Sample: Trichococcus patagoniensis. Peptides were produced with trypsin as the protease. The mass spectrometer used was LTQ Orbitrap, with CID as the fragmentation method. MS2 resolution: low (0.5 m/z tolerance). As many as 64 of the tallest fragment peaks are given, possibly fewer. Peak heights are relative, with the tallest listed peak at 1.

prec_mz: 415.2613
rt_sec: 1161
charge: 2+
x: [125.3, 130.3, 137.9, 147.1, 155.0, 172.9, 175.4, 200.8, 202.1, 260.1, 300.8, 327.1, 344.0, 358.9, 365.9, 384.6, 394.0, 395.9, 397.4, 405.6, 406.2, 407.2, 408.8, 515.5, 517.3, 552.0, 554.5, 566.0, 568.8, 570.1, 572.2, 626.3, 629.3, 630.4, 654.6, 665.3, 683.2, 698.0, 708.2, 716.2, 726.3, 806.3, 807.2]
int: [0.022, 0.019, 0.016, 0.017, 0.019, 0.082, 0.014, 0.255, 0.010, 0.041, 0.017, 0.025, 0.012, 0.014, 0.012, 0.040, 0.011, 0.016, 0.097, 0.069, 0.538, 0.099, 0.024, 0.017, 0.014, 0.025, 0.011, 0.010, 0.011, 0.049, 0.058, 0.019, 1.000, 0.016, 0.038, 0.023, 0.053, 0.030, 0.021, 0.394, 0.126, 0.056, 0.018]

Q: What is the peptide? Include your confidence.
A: LSGGVGVIK, 99%

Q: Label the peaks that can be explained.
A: 260.1 = y2 +IK, 572.2 = y6, 629.3 = y7 +G, 716.2 = y8 +S, 200.8 = b2 +LS, 570.1 = b7, 683.2 = b8 +I, 552.0 = b7-H2O, 665.3 = b8-H2O, 172.9 = a2, 406.2 = precursor-H2O²⁺, 630.4 = y7 13C

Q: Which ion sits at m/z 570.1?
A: m/z 570.1 = b7; the first 7 residues (LSGGVGV), charge 1+.

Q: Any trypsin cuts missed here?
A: No missed sites.